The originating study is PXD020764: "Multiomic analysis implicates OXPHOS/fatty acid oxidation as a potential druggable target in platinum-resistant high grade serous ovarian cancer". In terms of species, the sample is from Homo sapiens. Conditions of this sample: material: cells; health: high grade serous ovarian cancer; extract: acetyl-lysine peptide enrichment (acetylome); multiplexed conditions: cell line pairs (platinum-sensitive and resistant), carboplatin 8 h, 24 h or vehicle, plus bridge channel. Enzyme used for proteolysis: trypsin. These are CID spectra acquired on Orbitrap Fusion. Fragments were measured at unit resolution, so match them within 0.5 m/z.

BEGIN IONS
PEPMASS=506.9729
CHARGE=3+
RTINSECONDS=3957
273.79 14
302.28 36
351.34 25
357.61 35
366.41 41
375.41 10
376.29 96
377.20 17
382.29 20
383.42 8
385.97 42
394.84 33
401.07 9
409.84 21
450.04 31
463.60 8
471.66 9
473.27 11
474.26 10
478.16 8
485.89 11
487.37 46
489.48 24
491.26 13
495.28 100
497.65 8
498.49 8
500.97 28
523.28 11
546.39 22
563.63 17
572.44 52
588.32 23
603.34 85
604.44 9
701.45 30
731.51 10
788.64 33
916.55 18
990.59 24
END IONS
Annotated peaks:
- 376.29: y1
- 546.39: y2
- 603.34: y3
- 302.28: y3++
- 731.51: y4
- 366.41: y4++
- 409.84: y5++
- 523.28: y7++
- 588.32: b3
- 701.45: b4
- 351.34: b4++
- 394.84: b5++
- 916.55: b6
- 487.37: b7++
- 572.44: b8++
- 385.97: b5-H2O++
- 450.04: b6-H2O++
- 478.16: b7-H2O++
- 273.79: y2++ or y5+++
- 500.97: prec-H2O+++
- 377.20: y1 isotope
- 604.44: y3 isotope
Matches:
1) (tmt)-PFNLSQGK(ac)K(tmt)	near certain, 99%
PTMs: a TMT 6/10/11-plex tag on the N-terminus, acetylation on K8 and a TMT 6/10/11-plex tag on K9
Monoisotopic mass: 1517.8972 Da
Precursor mass error: -0.2 ppm
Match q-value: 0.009
Precursor neutral mass: 1517.897 Da
Order not shown by the fragments: P1-F2